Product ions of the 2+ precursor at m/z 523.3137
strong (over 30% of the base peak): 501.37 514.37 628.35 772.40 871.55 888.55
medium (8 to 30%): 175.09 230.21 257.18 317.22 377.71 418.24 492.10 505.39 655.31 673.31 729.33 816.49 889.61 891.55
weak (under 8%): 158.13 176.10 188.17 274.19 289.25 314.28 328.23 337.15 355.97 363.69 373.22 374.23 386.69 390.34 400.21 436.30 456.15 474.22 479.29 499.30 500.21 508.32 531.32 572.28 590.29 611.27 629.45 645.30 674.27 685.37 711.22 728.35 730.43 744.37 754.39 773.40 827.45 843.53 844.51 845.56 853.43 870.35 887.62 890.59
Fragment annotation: {"175.09": "y1", "274.19": "y2", "373.22": "y3", "628.35": "y6", "729.33": "y7", "317.22": "b1", "418.24": "b2", "572.28": "b4", "673.31": "b5", "772.40": "b6", "871.55": "b7", "158.13": "y1-NH3", "611.27": "y6-NH3", "400.21": "b2-H2O", "655.31": "b5-H2O", "754.39": "b6-H2O", "853.43": "b7-H2O", "289.25": "a1", "390.34": "a2", "843.53": "a7", "257.18": "y2-NH3 or y5-H2O 2+", "514.37": "precursor-H2O 2+", "629.45": "y6 isotope", "674.27": "b5 isotope", "730.43": "y7 isotope", "773.40": "b6 isotope"}
Shortlist:
#1 [TMT6plex]-STPGTVVR	0.99
Elemental formula: C42[13C]4H81N12[15N]O14
Precursor error: -0.2 ppm
Intensity explained: 50%
Bonds covered: 6 of 7
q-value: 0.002
From protein: BPI fold-containing family B member 2 (BPIFB2, Q8N4F0)
Location: 21-28
Taxon: Homo sapiens
Precursor neutral mass: 1044.613 Da
Cleavage: one end was not made by the enzyme

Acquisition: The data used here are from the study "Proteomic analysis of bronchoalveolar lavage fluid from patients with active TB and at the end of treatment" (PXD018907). The sample derives from Homo sapiens. Experimental condition: material: bronchoalveolar lavage fluid supernatant; mixed groups: active TB pretreatment and end of treatment in one TMT set; extract: albumin and IgG depleted, C18 StageTip fractionated peptides; fraction: fraction 3. Protease: trypsin. How were the spectra acquired? On Orbitrap Fusion Lumos, using CID. The fragment scans are low resolution (about ±0.5 m/z).